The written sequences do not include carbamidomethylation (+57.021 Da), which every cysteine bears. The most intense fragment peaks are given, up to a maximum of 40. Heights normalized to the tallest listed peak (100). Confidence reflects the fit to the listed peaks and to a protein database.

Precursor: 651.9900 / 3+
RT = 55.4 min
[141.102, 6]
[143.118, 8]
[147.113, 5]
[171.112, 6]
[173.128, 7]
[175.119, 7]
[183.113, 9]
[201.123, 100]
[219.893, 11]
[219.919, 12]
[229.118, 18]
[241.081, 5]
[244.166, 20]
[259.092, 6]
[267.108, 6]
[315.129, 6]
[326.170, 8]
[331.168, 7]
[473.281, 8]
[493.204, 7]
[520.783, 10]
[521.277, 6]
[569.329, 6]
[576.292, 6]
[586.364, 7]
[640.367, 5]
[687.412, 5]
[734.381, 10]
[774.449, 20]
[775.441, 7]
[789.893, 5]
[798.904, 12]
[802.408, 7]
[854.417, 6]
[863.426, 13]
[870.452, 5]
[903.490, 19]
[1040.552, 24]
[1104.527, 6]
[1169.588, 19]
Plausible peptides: {"DLEEANIQ[Deamidated]HESTLANLR": "favoured, 80%", "DLEEAN[Deamidated]IQHESTLANLR": "outside chance, 15%"}
Observed mass: 1952.948 Da
What each peak is under the best match: 175.12 = y1 | 201.12 = a2 | 229.12 = b2 | 241.08 = internal-EE-H2O | 259.09 = internal-EE | 267.11 = internal-Q[Deamidated]H | 315.13 = internal-EAN | 473.28 = y4 | 520.78 = y9++ | 576.29 = y10-H2O++ | 586.36 = y5 | 687.41 = y6 | 734.38 = y13++ | 774.45 = y7 | 789.89 = y14-H2O++ | 798.90 = y14++ | 854.42 = y15-H2O++ | 863.43 = y15++ | 903.49 = y8 | 1040.55 = y9 | 1169.59 = y10

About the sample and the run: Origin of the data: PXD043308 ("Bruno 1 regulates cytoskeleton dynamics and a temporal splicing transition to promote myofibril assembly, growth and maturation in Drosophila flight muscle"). Sampled organism(s): Drosophila melanogaster. Experimental condition: material: flight muscle. Enzyme: trypsin. Which instrument and fragmentation? Q Exactive HF and HCD.